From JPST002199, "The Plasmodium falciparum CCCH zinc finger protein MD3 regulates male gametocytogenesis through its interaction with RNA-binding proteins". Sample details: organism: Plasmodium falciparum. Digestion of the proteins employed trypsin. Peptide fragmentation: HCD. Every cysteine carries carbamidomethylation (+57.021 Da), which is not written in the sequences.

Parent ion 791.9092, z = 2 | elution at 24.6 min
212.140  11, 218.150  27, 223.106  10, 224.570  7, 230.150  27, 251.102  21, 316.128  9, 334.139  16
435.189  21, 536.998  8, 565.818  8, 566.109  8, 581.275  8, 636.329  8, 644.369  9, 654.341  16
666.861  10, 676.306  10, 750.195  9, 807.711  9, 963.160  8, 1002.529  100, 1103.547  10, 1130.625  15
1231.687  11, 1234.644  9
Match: YSTTKPLNESLMAK
ID confidence: 0.90
Calculated mass: 1581.8072 Da | Share of listed intensity explained: 77% | Backbone bonds with an ion: 6 of 13 | Residues the ladder does not order: Y1-S2, P6-L11, A13-K14
Labelled peaks: 212.140: internal TK-18 | 218.150: y2 | 223.106: a2 | 230.150: internal TK | 251.102: b2 | 334.139: b3-18 | 435.189: b4-18 | 565.818: y10^2 | 654.341: internal PLNESL | 666.861: y12^2 | 1002.529: y9 | 1103.547: b10-18 | 1130.625: y10 | 1231.687: y11 | 1234.644: b11